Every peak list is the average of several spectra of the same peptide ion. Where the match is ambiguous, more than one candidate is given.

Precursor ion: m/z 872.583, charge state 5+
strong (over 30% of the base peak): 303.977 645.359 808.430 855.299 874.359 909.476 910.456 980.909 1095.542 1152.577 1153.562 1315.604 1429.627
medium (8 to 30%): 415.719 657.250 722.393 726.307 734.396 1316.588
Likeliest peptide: YLYSM[Oxidation]GEHPSTSDQDNSFKTDDFTFNYGWTYNKLDR - 0.60; alternatively anything else - 0.40
Fragment annotation:
645.359	y5
808.430	y6
909.476	y7
1095.542	y8
1152.577	y9
1315.604	y10
1316.588	y21^2+
1429.627	y23-NH3^2+
855.299	b15-H2O^2+
1153.562	y9 13C

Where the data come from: Material from Escherichia coli was analysed. Fragment ions were generated by HCD.